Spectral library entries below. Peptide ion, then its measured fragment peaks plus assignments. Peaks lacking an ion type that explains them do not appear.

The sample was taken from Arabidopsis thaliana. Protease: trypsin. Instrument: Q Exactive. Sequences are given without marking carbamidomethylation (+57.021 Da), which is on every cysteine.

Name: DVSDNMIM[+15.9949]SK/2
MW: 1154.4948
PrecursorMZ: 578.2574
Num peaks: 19
129.1030 12 y1-H2O+
130.0870 5 y1-NH3+
147.1140 8 y1+
187.1090 100 a2+
203.0680 4 int. SD
215.1040 19 b2+
234.1460 7 y2+
317.1130 7 int. SDN
317.1830 8 y3-CH4SO+
381.1830 19 y3+
430.2670 4 y4-CH4SO+
448.1510 6 int. SDNM
494.2690 13 y4+
625.3100 6 y5+
675.3540 7 y6-CH4SO+
739.3530 10 y6+
854.3790 5 y7+
877.4130 27 y8-CH4SO+
941.4130 28 y8+
Probability: 99%

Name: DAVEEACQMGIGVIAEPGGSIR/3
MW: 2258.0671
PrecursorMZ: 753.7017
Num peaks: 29
143.1190 4 int. AV-CO
157.1350 4 int. IA-CO
159.0780 4 a2+
171.1150 3 int. AV
175.1200 7 y1+
185.1300 8 int. IA
187.0720 16 b2+
229.1200 4 int. VE
258.1470 4 a3+
286.1410 13 b3+
289.0990 4 int. CQ
293.6710 15 y6++
415.1850 5 b4+
489.2810 8 y5+
544.2250 4 b5+
569.3110 6 y6-NH3+
586.3340 100 y6+
615.2670 6 b6+
697.3640 4 y7-H2O+
715.3800 24 y7+
786.4160 63 y8+
899.5010 38 y9+
903.3510 3 b8+
998.5580 5 y10+
1034.4070 4 b9+
1055.5930 24 y11+
1091.4189 9 b10+
1225.7070 5 y13+
1261.5170 8 b12+
Probability: 99%

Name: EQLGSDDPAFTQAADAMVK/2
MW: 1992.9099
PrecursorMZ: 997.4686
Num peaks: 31
120.0820 10 immonium F
129.1030 18 y1-H2O+
130.0870 9 y1-NH3+
147.1130 20 y1+
169.0980 6 int. PA
240.0990 56 b2-H2O+
241.0830 11 b2-NH3+
246.1820 13 y2+
258.1100 62 b2+
353.1830 33 b3-H2O+
373.1730 11 int. LGSD
375.1160 15 int. GSDD
377.2240 5 y3+
410.2040 17 b4-H2O+
448.2630 20 y4+
563.2910 21 y5+
616.3020 11 y6-H2O+
625.3190 14 y12++
634.3300 21 y6+
705.3660 29 y7+
816.3960 11 y8-NH3+
833.4180 15 y8+
934.4730 58 y9+
1081.5320 29 y10+
1152.5660 12 y11+
1249.6331 100 y12+
1364.6500 15 y13+
1479.6851 13 y14+
1480.6899 14 y14+ 13C
1623.7450 24 y16+
1736.8070 6 y17+
Probability: 99%

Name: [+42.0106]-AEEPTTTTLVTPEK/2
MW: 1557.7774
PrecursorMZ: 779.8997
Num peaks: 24
129.1030 29 y1-H2O+
130.0870 12 y1-NH3+
147.1140 25 y1+
171.1140 20 int. PT-CO
181.0980 9 int. PT-H2O
199.1090 34 int. PT
227.1030 26 int. EP
241.0830 33 int. EE-H2O
243.0990 68 b2+
258.1460 13 y2-H2O+
259.0940 54 int. EE
372.1410 15 b3+
373.2100 76 y3+
474.2590 68 y4+
573.3220 23 y5+
594.3310 15 y11++
615.3340 11 int. PTTTTL
653.2820 13 b6-H2O+
686.4080 16 y6+
787.4620 23 y7+
888.5050 29 y8+
989.5590 28 y9+
1090.6030 28 y10+
1187.6580 100 y11+
Probability: 99%

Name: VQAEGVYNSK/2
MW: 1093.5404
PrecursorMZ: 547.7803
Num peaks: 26
129.1030 13 y1-H2O+
130.0870 5 y1-NH3+
136.0770 34 immonium Y
147.1130 6 y1+
187.0720 6 int. EG
200.1040 4 int. QA
200.1410 5 a2+
211.1090 39 b2-NH3+
228.1360 63 b2+
234.1460 24 y2+
258.1100 5 int. AEG
278.1160 7 int. YN
299.1730 5 b3+
331.1610 13 y3-NH3+
348.1890 34 y3+
357.1790 5 int. AEGV
468.2100 7 b5-NH3+
489.2430 24 y9-H2O++
494.2250 14 y4-NH3+
511.2540 54 y4+
610.3230 6 y5+
667.3420 41 y6+
796.3890 24 y7+
849.4140 4 y8-H2O+
867.4260 100 y8+
978.4520 22 y9-NH3+
Probability: 99%